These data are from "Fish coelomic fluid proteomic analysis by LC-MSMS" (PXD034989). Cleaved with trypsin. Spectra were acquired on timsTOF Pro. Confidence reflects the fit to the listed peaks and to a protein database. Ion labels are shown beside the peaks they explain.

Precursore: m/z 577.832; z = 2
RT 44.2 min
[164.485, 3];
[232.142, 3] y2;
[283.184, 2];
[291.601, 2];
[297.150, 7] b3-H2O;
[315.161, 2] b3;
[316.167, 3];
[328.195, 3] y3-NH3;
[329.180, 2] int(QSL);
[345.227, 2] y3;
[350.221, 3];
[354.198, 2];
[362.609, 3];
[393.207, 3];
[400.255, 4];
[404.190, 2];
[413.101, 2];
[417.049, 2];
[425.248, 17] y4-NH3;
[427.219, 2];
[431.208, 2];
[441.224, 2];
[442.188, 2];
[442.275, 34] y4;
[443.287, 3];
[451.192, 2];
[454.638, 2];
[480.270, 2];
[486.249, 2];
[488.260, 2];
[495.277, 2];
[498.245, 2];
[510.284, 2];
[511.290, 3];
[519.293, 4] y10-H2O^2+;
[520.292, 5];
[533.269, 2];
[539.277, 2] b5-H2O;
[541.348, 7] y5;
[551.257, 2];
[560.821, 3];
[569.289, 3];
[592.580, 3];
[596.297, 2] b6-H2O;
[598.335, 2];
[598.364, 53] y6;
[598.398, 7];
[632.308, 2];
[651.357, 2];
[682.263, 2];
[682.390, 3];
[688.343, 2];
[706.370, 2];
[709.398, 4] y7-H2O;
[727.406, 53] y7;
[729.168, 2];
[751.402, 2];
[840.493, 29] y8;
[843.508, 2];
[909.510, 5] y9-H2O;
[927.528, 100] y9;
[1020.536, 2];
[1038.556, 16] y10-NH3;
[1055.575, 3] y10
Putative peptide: VQSLEGVPLRG (near certain)
Modifications: none
Theoretical neutral mass: 1153.6455 Da
Explained intensity: 76%
Backbone bonds with an ion: 9 of 10
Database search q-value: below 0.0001
Protein match: Destrin-like (cfl1l, A0A8C9YPG2)
Location: 151-161
Observed mass: 1153.649 Da
Order taken from the database: R10-G11